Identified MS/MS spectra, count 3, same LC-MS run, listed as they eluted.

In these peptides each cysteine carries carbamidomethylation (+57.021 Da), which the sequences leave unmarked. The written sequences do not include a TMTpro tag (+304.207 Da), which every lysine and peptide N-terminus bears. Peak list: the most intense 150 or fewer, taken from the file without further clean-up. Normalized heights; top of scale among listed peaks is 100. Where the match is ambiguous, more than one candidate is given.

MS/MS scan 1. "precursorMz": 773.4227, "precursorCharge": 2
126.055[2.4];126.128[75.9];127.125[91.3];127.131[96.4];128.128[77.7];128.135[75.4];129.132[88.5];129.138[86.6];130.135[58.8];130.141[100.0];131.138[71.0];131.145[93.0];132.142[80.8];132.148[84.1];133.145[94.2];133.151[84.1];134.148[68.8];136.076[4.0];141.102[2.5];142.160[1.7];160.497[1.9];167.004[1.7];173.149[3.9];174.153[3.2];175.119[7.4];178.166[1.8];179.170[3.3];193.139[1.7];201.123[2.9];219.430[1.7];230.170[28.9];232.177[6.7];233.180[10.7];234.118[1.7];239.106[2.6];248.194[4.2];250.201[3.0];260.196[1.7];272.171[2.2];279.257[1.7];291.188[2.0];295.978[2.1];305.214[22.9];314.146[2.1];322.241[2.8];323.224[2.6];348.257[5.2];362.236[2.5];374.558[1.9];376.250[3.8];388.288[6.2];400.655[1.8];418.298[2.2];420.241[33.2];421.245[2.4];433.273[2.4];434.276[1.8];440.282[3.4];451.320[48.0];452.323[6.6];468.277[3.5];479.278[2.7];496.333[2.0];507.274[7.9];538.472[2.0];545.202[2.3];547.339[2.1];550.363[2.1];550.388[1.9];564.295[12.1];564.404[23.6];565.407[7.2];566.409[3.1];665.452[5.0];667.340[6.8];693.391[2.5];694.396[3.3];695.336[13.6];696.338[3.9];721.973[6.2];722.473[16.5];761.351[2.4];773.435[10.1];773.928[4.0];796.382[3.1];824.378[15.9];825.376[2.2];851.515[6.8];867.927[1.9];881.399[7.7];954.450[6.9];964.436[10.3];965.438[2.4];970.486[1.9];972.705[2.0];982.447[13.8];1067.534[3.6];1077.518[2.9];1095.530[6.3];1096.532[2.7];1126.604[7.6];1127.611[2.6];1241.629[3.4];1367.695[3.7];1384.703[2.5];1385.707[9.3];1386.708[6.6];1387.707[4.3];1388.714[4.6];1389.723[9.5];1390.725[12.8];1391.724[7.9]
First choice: DSGMEGTLK
Posterior probability: 0.99
Fragment annotation:
reporter ion 126.13
reporter ion 127.13
reporter ion 127.13
reporter ion 128.13
reporter ion 128.14
reporter ion 129.13
reporter ion 129.14
reporter ion 130.14
reporter ion 130.14
reporter ion 131.14
reporter ion 131.15
reporter ion 132.14
reporter ion 132.15
reporter ion 133.15
reporter ion 133.15
reporter ion 134.15
whole tag 305.21
b1 420.24
b1 iso1 421.25
y1 451.32
y1 iso1 452.32
a2 479.28
b2 507.27
b3 564.30
y2 564.40
y2 iso1 565.41
y2 iso2 566.41
y3 665.45
a4 667.34
b4 695.34
b4 iso1 696.34
y4 722.47
a5 796.38
b5 824.38
b5 iso1 825.38
y5 851.52
b6 881.40
a7 954.45
b7-H2O 964.44
b7-H2O iso1 965.44
b7 982.45
a8 1067.53
b8-H2O 1077.52
b8 1095.53
b8 iso1 1096.53
y8 1126.60
y8 iso1 1127.61

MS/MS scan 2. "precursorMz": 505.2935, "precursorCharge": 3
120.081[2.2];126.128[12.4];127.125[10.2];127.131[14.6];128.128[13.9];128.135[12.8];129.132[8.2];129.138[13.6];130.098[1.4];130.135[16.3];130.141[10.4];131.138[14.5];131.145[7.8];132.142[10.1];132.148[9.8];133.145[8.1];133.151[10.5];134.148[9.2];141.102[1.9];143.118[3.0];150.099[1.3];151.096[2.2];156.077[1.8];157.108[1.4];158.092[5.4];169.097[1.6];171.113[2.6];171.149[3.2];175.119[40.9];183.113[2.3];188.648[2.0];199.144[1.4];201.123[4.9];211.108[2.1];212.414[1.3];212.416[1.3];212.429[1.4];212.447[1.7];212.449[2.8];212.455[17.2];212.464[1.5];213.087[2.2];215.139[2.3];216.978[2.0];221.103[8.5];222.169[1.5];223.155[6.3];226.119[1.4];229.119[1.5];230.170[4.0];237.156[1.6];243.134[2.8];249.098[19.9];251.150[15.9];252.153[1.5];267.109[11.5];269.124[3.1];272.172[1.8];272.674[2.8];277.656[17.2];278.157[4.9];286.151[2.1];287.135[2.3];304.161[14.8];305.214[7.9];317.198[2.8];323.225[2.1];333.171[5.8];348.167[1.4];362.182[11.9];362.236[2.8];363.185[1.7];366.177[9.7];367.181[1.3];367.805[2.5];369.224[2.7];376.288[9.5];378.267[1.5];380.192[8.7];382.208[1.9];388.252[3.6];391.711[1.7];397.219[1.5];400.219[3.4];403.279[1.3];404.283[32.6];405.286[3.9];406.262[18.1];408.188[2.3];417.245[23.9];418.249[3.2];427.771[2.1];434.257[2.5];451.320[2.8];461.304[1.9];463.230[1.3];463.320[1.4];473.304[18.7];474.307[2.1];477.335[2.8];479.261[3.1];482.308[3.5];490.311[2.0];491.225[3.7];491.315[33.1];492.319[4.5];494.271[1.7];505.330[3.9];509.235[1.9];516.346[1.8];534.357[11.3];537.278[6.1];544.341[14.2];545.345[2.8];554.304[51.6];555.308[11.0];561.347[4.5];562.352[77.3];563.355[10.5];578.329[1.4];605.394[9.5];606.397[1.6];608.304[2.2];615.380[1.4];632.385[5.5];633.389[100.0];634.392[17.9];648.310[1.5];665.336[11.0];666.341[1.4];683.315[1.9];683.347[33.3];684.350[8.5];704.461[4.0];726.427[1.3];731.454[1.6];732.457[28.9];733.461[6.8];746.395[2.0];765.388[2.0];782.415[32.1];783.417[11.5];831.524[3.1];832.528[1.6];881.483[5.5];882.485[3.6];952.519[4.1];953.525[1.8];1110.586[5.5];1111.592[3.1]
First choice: VSAAVVEHLER
Posterior probability: 0.99
Fragment annotation:
reporter ion 126.13
reporter ion 127.13
reporter ion 127.13
reporter ion 128.13
reporter ion 128.14
reporter ion 129.13
reporter ion 129.14
reporter ion 130.14
reporter ion 130.14
reporter ion 131.14
reporter ion 131.15
reporter ion 132.14
reporter ion 132.15
reporter ion 133.15
reporter ion 133.15
reporter ion 134.15
internal AV-CO 143.12
y1-H2O 157.11
y1-NH3 158.09
internal AV 171.11
internal VV-CO 171.15
y1 175.12
internal VV 199.14
internal VE-CO 201.12
internal VE-H2O 211.11
internal LE-CO 215.14
internal HL-CO 223.16
internal VE 229.12
internal LE 243.13
internal EH-H2O 249.10
internal HL 251.15
internal HL iso1 252.15
internal EH 267.11
y4 2+ 277.66
y4 2+ iso1 278.16
y2-H2O 286.15
y2-NH3 287.14
y2 304.16
whole tag 305.21
y5-H2O 2+ 333.17
internal VEH-H2O 348.17
internal EHL-H2O 362.18
internal EHL-H2O iso1 363.19
internal VEH 366.18
internal VEH iso1 367.18
a1 376.29
internal EHL 380.19
y6 2+ 391.71
y3-NH3 400.22
b1 404.28
b1 iso1 405.29
y3 417.25
y3 iso1 418.25
a2 463.32
b2-H2O 473.30
b2-H2O iso1 474.31
internal VEHL 479.26
b2 491.32
b2 iso1 492.32
internal EHLE 509.24
a3 534.36
y4-NH3 537.28
b3-H2O 544.34
b3-H2O iso1 545.35
y4 554.30
y4 iso1 555.31
b3 562.35
b3 iso1 563.36
a4 605.39
a4 iso1 606.40
b4-H2O 615.38
b4 633.39
b4 iso1 634.39
y5-H2O 665.34
y5-H2O iso1 666.34
y5 683.35
y5 iso1 684.35
a5 704.46
b5 732.46
b5 iso1 733.46
y6-NH3 765.39
y6 782.42
y6 iso1 783.42
b6 831.52
b6 iso1 832.53
y7 881.48
y7 iso1 882.49
y8 952.52
y8 iso1 953.53
y10 1110.59
y10 iso1 1111.59

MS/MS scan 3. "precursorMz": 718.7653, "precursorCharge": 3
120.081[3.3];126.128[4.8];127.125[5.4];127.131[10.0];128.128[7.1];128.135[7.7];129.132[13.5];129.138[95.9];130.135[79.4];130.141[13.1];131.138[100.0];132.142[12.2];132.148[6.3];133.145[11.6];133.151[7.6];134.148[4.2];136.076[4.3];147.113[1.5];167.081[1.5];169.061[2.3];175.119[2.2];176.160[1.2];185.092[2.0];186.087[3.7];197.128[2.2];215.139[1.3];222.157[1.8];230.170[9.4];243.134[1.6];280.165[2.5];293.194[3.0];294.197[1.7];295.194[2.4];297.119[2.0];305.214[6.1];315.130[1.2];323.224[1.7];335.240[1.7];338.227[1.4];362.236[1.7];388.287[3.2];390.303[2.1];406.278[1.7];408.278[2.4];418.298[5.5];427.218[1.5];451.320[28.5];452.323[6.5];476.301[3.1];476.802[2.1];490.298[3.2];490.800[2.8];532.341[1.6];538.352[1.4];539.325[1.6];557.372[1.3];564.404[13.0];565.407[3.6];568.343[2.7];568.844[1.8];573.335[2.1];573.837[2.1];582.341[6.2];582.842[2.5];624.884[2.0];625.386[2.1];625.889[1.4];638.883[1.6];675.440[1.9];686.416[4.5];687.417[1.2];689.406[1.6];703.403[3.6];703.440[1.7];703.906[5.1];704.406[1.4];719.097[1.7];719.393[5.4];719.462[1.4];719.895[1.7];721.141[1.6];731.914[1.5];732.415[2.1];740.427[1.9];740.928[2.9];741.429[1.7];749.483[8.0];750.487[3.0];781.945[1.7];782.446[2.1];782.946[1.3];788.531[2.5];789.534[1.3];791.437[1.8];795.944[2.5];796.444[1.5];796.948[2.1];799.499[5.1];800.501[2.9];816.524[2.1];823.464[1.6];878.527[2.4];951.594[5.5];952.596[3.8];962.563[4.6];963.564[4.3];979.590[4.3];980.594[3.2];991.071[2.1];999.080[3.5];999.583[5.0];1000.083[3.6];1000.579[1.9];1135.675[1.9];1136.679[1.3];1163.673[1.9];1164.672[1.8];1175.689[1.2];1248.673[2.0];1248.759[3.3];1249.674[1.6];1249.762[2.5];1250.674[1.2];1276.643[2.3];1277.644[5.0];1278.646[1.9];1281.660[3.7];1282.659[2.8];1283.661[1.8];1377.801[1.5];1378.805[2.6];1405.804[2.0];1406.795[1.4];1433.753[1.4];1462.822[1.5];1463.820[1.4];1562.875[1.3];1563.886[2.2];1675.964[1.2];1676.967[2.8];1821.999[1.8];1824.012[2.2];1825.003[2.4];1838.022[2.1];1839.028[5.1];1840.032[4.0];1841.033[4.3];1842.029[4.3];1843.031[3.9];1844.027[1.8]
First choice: LRELYPSLEGQLK
Posterior probability: 0.99
Fragment annotation:
reporter ion 126.13
reporter ion 127.13
reporter ion 127.13
reporter ion 128.13
reporter ion 128.14
reporter ion 129.13
reporter ion 129.14
reporter ion 130.14
reporter ion 130.14
reporter ion 131.14
reporter ion 132.14
reporter ion 132.15
reporter ion 133.15
reporter ion 133.15
reporter ion 134.15
Y immonium 136.08
internal PS-H2O 167.08
internal PS 185.09
internal GQ 186.09
internal EL-CO 215.14
internal EL 243.13
internal EGQ-H2O 297.12
whole tag 305.21
internal EGQ 315.13
a1 390.30
b1 418.30
internal PSLE 427.22
y1 451.32
y1 iso1 452.32
b5 2+ 490.30
b5 2+ iso1 490.80
b2-NH3 557.37
y2 564.40
y2 iso1 565.41
b7-H2O 2+ 573.34
b7-H2O 2+ iso1 573.84
b7 2+ 582.34
b7 2+ iso1 582.84
b8 2+ 638.88
b3-NH3 686.42
b3-NH3 iso1 687.42
b9 2+ 703.40
b3 703.44
b9 2+ iso1 703.91
b9 2+ iso2 704.41
b10 2+ 731.91
b10 2+ iso1 732.42
y4 749.48
y4 iso1 750.49
y11-H2O 2+ 781.95
y11-H2O 2+ iso1 782.45
y11-H2O 2+ iso2 782.95
a4 788.53
a4 iso1 789.53
b11 2+ 795.94
b11 2+ iso1 796.44
b11 2+ iso2 796.95
b4-NH3 799.50
b4-NH3 iso1 800.50
b4 816.52
y5 878.53
a5 951.59
a5 iso1 952.60
b5-NH3 962.56
b5-NH3 iso1 963.56
b5 979.59
b5 iso1 980.59
a7 1135.68
a7 iso1 1136.68
b7 1163.67
b7 iso1 1164.67
y8 1175.69
a9 1377.80
a9 iso1 1378.81
b9 1405.80
b10 1462.82
b10 iso1 1463.82
y11-H2O 1562.88
y11-H2O iso1 1563.89

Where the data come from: The sample originates from Rattus norvegicus. The sample: material: whole brain. Proteins were proteolysed with trypsin. The fragmentation method was HCD, and the measurements were made on Orbitrap Fusion.